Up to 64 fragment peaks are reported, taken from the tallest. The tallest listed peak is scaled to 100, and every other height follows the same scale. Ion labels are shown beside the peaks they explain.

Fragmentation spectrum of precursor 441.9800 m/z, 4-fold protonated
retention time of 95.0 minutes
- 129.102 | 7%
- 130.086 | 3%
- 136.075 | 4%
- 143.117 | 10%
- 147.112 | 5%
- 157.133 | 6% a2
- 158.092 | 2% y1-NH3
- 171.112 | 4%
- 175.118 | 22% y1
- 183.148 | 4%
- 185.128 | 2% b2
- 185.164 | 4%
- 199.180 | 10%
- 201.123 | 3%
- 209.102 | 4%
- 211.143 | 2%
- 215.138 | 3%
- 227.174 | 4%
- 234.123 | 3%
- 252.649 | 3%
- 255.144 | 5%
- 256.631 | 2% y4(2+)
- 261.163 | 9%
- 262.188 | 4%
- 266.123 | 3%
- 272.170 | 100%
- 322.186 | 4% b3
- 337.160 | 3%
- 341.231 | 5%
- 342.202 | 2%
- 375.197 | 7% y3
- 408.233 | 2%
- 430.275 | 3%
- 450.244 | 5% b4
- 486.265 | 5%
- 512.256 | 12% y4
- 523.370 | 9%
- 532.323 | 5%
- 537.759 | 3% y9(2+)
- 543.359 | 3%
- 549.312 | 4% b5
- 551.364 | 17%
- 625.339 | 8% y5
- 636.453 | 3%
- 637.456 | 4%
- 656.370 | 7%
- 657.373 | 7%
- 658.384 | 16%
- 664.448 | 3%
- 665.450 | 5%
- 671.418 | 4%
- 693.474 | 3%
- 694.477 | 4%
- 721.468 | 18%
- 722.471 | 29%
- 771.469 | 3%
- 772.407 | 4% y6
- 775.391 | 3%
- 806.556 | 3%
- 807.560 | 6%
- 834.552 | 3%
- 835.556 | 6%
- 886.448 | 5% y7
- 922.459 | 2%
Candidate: LAHQVAAGMNFLHAER
Est. probability: 0.99
Alternatives: -
Modified residues: none | Molecular formula: C77H121N25O21S | Monoisotopic mass: 1763.8890 Da | Precursor mass error: +1.1 ppm | Intensity explained: 19% | Backbone bonds with an ion: 11 of 15 | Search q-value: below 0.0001 | Neutral mass: 1763.891 Da | Stretches of unproven order: L1-A2, G8-M9, A14-E15

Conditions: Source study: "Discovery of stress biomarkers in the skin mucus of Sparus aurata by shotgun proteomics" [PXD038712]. The material is from Sparus aurata. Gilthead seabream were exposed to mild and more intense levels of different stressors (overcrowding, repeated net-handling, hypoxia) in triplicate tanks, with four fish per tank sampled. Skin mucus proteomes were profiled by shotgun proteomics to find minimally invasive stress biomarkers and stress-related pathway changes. The sample: material: skin mucus; treatment: hypoxia. Digestion: trypsin. Tandem mass spectra were obtained on Q Exactive.